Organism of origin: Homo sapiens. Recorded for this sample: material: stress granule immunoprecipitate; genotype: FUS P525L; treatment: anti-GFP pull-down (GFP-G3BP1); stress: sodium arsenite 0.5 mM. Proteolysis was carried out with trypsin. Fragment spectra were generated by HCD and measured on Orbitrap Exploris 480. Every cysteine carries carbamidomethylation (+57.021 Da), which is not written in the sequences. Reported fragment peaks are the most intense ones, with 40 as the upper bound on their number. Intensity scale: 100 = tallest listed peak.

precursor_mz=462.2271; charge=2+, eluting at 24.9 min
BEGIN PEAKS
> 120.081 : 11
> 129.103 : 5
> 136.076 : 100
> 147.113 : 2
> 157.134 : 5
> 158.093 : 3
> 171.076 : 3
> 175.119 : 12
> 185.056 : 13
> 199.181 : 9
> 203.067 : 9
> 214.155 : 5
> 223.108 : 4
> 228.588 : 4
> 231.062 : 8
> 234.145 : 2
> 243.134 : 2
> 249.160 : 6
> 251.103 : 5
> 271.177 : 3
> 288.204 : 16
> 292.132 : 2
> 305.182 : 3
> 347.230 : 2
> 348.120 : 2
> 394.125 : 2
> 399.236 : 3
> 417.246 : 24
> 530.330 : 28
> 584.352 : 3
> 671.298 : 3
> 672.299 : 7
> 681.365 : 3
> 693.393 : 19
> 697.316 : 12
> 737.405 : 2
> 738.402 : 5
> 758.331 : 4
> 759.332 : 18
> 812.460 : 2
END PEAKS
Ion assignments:
y1: 175.12
y2: 288.20
y3: 417.25
y4: 530.33
y5: 693.39
b2: 231.06
b3: 394.13
y1-NH3: 158.09
y2-NH3: 271.18
y3-H2O: 399.24
a2: 203.07
int(IE): 243.13
immonium Y: 136.08
Assignment: DDYIELR, probability 0.99
Calculated monoisotopic mass: 922.4396 Da
Precursor error: +0.0 ppm
Explained intensity: 62%
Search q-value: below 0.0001
Protein: m7GpppN-mRNA hydrolase (DCP2, Q8IU60)
Taxon: Homo sapiens
Residues the ladder does not order: none